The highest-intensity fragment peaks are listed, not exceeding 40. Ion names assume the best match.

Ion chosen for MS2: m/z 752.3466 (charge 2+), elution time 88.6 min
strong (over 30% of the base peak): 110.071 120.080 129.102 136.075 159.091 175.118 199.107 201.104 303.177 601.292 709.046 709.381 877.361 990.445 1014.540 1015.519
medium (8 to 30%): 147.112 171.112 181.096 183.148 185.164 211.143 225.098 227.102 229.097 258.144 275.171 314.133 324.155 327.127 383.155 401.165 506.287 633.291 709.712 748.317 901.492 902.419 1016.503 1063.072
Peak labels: y1 = 175.118, y2 = 303.177, y5 = 633.291, y6 = 748.317, y7 = 877.361, y8 = 990.445, b2 = 199.107, b3 = 314.133, b4 = 401.165, b2-H2O = 181.096, b4-H2O = 383.155, a2 = 171.112
Interpretation: PTDSILEDQSDQR (0.99)
Modified residues: none
Calculated mass: 1502.6849 Da
Precursor error: -4.1 ppm
Share of listed intensity explained: 30%
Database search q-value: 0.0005
Protein match: SWI/SNF-related matrix-associated actin-dependent regulator of chromatin subfamily B member 1 (SMARCB1, Q12824)
Specificity: one end was not made by the enzyme
Residues whose order the peaks leave open: P1-T2, Q9-D11

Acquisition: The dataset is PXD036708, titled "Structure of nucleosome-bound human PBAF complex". Sample species: Homo sapiens. Sample details: strain: Expi293F; material: purified recombinant PBAF complex bound to acetylated nucleosome; treatment: DSS cross-linking with ADP-BeF3. Cleaved with trypsin. Recorded with HCD fragmentation (instrument: Q Exactive).